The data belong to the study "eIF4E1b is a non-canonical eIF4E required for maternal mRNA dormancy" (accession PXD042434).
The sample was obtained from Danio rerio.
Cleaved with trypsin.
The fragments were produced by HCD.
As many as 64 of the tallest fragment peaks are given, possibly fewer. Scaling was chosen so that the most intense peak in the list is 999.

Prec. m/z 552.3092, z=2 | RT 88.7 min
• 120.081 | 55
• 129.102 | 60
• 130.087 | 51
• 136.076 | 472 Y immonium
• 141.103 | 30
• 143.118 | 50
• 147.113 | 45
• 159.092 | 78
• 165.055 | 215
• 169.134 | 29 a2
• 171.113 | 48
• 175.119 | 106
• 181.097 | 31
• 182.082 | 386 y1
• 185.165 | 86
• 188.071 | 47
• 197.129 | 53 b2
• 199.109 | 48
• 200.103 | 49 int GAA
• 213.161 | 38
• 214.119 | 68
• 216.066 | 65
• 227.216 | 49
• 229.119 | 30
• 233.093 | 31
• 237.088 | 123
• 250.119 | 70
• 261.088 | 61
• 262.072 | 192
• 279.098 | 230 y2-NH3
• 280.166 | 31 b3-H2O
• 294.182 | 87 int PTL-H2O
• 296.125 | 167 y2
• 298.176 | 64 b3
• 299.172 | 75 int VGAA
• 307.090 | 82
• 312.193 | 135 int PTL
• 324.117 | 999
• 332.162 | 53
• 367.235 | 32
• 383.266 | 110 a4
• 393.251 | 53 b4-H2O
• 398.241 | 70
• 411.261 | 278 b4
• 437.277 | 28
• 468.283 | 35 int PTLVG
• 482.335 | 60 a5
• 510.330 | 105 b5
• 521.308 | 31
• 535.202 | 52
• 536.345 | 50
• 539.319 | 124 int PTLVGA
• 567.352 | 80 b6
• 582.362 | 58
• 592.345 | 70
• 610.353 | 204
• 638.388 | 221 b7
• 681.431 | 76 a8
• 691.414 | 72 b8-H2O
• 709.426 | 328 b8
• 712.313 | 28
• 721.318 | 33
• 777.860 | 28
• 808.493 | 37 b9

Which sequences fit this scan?
VPTLVGAAVNY - high

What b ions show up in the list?
b2, b3, b4, b5, b6, b7, b8 and b9.